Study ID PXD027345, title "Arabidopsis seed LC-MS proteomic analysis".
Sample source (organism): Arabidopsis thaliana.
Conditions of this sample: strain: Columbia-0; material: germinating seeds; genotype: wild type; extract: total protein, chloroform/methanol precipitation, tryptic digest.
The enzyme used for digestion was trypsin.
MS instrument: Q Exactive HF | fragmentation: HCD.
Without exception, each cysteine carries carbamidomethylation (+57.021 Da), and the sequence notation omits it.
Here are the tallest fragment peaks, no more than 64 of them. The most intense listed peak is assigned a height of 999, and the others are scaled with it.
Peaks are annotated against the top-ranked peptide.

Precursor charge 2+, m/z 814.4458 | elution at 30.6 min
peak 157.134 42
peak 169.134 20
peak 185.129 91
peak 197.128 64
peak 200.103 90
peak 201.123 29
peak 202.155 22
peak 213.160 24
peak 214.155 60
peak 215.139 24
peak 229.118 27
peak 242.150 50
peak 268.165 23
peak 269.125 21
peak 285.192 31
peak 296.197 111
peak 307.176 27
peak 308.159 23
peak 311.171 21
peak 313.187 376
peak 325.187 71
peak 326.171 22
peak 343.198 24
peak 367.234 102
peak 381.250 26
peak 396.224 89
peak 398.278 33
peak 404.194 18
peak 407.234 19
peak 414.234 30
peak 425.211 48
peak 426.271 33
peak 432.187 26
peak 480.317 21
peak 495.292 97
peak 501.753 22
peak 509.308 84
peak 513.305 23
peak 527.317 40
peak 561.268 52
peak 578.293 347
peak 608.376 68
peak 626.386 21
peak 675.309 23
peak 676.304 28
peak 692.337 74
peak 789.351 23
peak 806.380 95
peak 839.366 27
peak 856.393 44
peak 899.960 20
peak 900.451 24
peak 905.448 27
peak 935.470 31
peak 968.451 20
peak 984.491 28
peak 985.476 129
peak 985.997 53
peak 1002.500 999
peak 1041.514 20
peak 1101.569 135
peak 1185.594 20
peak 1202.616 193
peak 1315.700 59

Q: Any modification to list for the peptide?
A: No.

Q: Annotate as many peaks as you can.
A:
y5 578.293
y6 +N 692.337
y7 +N 806.380
y8 +V 905.448
y9 +P 1002.500
y9++ 501.753
y10 +V 1101.569
y11 +T 1202.616
y12 +I 1315.700
b2 +LA 185.129
b3 +Q 313.187
b4 +I 426.271
b5 +T 527.317
b6 +V 626.386
y5-NH3 561.268
y6-NH3 675.309
y7-NH3 789.351
y9-NH3 985.476
y11-NH3 1185.594
b5-H2O 509.308
b6-H2O 608.376
a2 157.134
a3 285.192
a4 398.278
internal VP-CO 169.134
internal VP 197.128
internal AQ 200.103
internal TV 201.123
internal QI-CO 214.155
internal IT 215.139
internal QI 242.150
internal NPG 269.125
internal VPV 296.197
internal PVN 311.171
internal QIT-H2O 325.187
internal QIT 343.198
internal AQIT 414.234
internal PGNY 432.187

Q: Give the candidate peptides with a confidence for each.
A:
1) LAQITVPVNNPGNYK - 99%